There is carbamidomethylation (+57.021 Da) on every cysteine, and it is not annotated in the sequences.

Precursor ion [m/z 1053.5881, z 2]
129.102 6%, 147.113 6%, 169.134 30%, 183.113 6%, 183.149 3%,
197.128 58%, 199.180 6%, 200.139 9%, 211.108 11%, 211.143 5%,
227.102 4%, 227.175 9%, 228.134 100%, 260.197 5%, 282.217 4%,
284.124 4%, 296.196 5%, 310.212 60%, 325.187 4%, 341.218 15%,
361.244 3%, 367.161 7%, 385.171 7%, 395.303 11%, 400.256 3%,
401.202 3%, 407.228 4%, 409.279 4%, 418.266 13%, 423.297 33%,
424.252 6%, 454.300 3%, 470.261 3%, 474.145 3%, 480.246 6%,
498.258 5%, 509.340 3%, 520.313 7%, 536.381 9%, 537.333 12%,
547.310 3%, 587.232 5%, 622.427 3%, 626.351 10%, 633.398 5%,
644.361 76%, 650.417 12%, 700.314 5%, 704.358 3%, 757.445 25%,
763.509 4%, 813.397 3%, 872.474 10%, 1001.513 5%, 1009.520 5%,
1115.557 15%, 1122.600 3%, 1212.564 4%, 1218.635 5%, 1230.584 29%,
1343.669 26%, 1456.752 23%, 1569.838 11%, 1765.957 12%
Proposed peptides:
1) LNIPVILIDNEDLPEGTIK - 99%
Formula: C95H160N22O31; Monoisotopic mass: 2105.1620 Da; Error: -0.2 ppm; Explained intensity: 88%; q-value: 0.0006; Order not fixed by the main ion series: L1-N2, P4-V5
Fragment assignments:
147.113 y1
260.197 y2
361.244 y3
418.266 y4
547.310 y5
644.361 y6
757.445 y7
872.474 y8
1001.513 y9
1115.557 y10
1230.584 y11
1343.669 y12
1456.752 y13
1569.838 y14
1765.957 y16
228.134 b2
341.218 b3
650.417 b6
763.509 b7
129.102 y1-H2O
400.256 y4-H2O
626.351 y6-H2O
1212.564 y11-H2O
211.108 b2-NH3
520.313 b5-NH3
633.398 b6-NH3
200.139 a2
622.427 a6
169.134 int(PV-CO)
183.149 int(IP-CO)
197.128 int(PV)
199.180 int(IL-CO)
211.143 int(IP)
227.102 int(PE)
227.175 int(IL)
284.124 int(PEG)
310.212 int(IPV)
325.187 int(NIP)
385.171 int(PEGT)
401.202 int(EGTI)
423.297 int(IPVI)
424.252 int(NIPV)
474.145 int(DNED)
498.258 int(PEGTI)
536.381 int(PVILI)

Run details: Organisms in this study: Spodoptera frugiperda and Trichoplusia ni. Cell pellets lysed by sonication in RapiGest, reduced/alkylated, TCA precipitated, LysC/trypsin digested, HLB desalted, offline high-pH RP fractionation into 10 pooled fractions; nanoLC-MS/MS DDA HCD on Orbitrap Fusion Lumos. Sample details: strain: Sf21; material: cells; extract: tryptic peptides, high pH reversed-phase prefractionated; method: MaxQuant Andromeda peak list, HCD FTMS. Digestion protease: trypsin. Fragment peaks have been charge-reduced to 1+ wherever their charge could be determined.